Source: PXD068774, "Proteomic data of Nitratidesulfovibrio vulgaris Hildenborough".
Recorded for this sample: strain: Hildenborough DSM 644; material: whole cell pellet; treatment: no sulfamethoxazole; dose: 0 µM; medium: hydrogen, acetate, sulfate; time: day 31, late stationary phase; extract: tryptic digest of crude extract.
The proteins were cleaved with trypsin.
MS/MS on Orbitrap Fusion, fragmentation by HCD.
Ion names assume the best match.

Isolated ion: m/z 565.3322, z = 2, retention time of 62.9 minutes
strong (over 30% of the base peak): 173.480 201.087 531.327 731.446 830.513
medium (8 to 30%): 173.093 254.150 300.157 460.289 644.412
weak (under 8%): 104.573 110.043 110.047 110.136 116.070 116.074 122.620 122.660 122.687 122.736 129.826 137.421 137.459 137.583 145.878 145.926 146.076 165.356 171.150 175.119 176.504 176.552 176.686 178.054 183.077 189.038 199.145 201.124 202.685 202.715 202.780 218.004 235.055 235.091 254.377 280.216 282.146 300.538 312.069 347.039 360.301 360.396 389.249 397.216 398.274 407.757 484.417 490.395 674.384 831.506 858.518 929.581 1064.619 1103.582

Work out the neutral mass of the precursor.
1128.650 Da, found by subtracting 1.00728 from the m/z and multiplying the difference by 2.

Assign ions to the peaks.
175.119 (y(1)), 389.249 (y(3)), 460.289 (y(4)), 531.327 (y(5)), 644.412 (y(6)), 731.446 (y(7)), 830.513 (y(8)), 929.581 (y(9)), 201.087 (b(2)), 300.157 (b(3)), 183.077 (b(2)-H2O), 282.146 (b(3)-H2O), 173.093 (a(2)), 171.150 (VV-CO internal), 199.145 (VV internal), 201.124 (SL internal)

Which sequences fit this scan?
EAVVSLAATLR
Certainty: 99%

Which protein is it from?
Peptidase, M16 family (DVU_0941, Q72DI8), residues 485 to 495.

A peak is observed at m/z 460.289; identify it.
Peak m/z 460.289 -> y(4): the last 4 residues (ATLR), charge 1+.